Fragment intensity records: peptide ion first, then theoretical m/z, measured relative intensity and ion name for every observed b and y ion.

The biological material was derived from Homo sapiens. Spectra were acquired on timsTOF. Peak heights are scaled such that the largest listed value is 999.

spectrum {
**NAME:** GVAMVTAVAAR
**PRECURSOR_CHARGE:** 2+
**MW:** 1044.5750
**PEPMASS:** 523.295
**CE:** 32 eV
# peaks
228.134|185 = b3
246.156|112 = y2
317.193|56 = y3
359.175|75 = b4
416.262|127 = y4
458.243|88 = b5
487.299|214 = y5
559.291|59 = b6
588.346|999 = y6
630.328|46 = b7
687.415|645 = y7
729.396|75 = b8
800.433|39 = b9
818.455|273 = y8
871.471|31 = b10
889.492|223 = y9
}

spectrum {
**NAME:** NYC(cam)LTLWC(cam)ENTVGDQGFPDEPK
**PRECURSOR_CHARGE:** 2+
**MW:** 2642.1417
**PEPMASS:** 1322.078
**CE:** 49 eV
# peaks
438.144|537 = b3
488.235|335 = y4
551.228|704 = b4
585.288|925 = y5
652.276|309 = b5
732.356|429 = y6
765.360|738 = b6
917.436|637 = y8
951.439|999 = b7
1032.463|496 = y9
1089.485|476 = y10
1111.470|429 = b8
1188.553|375 = y11
1240.513|322 = b9
1403.644|349 = y13
1455.603|382 = b11
1554.672|309 = b12
1692.717|362 = y15
}

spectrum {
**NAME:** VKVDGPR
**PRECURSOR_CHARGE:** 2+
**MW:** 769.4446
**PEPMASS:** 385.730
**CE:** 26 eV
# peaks
327.239|194 = b3
329.193|356 = y3
444.220|550 = y4
543.289|999 = y5
671.383|703 = y6
}

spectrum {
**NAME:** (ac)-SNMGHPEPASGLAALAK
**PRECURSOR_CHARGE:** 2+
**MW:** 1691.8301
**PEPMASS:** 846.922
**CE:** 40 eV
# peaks
244.093|850 = b2
331.234|999 = y3
569.214|280 = b5
643.414|364 = y7
1107.452|747 = b11
1124.631|495 = y12
1362.611|411 = b14
}

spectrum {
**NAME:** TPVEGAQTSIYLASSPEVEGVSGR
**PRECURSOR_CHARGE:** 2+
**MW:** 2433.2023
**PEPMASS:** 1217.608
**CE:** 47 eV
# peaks
475.262|999 = y5
604.305|856 = y6
683.336|255 = b7
703.373|560 = y7
784.384|764 = b8
871.416|418 = b9
929.469|296 = y9
984.500|449 = b10
1103.533|449 = y11
1147.563|387 = b11
1174.570|744 = y12
1260.647|550 = b12
1331.684|479 = b13
1418.716|958 = b14
1450.717|652 = y14
}

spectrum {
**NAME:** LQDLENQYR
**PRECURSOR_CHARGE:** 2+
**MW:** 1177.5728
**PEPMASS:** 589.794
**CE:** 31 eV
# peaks
357.177|859 = b3
470.261|496 = b4
580.284|370 = y4
599.304|511 = b5
709.326|266 = y5
713.346|584 = b6
822.410|348 = y6
937.437|999 = y7
1004.468|481 = b8
1065.496|466 = y8
}

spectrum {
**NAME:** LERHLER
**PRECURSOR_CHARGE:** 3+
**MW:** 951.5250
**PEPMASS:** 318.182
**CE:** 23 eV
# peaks
277.656|999 = y4++
304.162|512 = y2
399.235|542 = b3
417.246|254 = y3
420.228|593 = y6++
536.294|264 = b4
554.305|375 = y4
}

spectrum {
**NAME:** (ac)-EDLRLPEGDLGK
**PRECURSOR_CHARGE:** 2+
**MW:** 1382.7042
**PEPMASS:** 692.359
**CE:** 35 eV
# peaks
204.134|999 = y2
317.218|752 = y3
432.245|989 = y4
489.267|731 = y5
556.273|577 = b4
618.309|608 = y6
669.357|855 = b5
715.362|330 = y7
766.409|906 = b6
895.452|906 = b7
952.473|515 = b8
984.547|741 = y9
1067.500|793 = b9
1097.631|381 = y10
1180.584|484 = b10
1237.606|309 = b11
}

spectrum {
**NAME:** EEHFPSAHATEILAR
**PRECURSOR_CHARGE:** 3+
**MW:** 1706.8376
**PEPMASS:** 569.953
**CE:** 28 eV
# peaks
396.151|546 = b3
455.759|813 = y8++
468.204|999 = b8++
472.324|653 = y4
491.277|440 = y9++
543.220|639 = b4
583.320|879 = y11++
601.367|599 = y5
618.768|386 = b11++
656.854|606 = y12++
675.310|513 = b12++
702.414|553 = y6
725.383|480 = y13++
767.370|420 = b14++
773.452|446 = y7
798.342|539 = b7
1068.580|193 = y10
1165.632|393 = y11
}

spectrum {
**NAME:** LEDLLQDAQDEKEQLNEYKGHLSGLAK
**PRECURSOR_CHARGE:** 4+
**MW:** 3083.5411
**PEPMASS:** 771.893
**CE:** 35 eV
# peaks
218.150|440 = y2
243.134|739 = b2
358.161|345 = b3
455.777|764 = y9++
471.245|829 = b4
537.309|999 = y10++
584.329|210 = b5
588.372|555 = y6
601.830|275 = y11++
712.388|360 = b6
715.394|639 = y13++
725.430|509 = y7
782.452|490 = y8
827.415|185 = b7
828.392|345 = b14++
843.944|509 = y15++
898.452|450 = b8
907.992|515 = y16++
910.547|145 = y9
972.513|190 = y17++
1030.026|280 = y18++
1094.056|405 = y19++
1141.537|295 = b10
1187.088|410 = y21++
1202.653|210 = y11
1251.117|225 = y22++
1377.664|180 = b24++
1527.717|320 = b13
}

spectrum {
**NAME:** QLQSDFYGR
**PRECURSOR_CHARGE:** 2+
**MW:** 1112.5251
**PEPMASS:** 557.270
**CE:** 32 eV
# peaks
232.140|456 = y2
370.208|142 = b3
395.204|824 = y3
542.272|649 = y4
657.299|445 = y5
744.331|999 = y6
872.390|635 = y7
939.421|175 = b8
985.474|168 = y8
}

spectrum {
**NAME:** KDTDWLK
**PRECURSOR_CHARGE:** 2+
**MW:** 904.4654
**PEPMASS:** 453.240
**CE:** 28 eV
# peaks
244.129|350 = b2
260.197|282 = y2
345.177|325 = b3
446.276|999 = y3
460.204|223 = b4
561.303|548 = y4
646.283|413 = b5
662.351|619 = y5
759.367|455 = b6
777.378|944 = y6
}

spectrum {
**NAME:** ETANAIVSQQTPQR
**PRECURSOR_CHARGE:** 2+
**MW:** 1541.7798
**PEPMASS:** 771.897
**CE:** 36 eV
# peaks
303.178|345 = y2
400.230|738 = y3
416.178|285 = b4
487.215|490 = b5
501.278|329 = y4
600.299|365 = b6
629.337|518 = y5
699.367|530 = b7
757.395|309 = y6
786.399|241 = b8
844.427|674 = y7
914.458|273 = b9
943.496|999 = y8
1042.516|136 = b10
1056.580|277 = y9
1127.617|333 = y10
1143.564|321 = b11
1241.660|313 = y11
}

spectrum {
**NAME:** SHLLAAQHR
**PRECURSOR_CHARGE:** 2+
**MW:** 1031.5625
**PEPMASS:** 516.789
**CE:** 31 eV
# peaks
225.098|154 = b2
312.178|51 = y2
338.182|499 = b3
440.236|221 = y3
451.266|94 = b4
511.274|307 = y4
522.303|60 = b5
582.311|475 = y5
593.341|52 = b6
695.395|891 = y6
721.399|36 = b7
808.479|999 = y7
858.458|42 = b8
945.538|47 = y8
}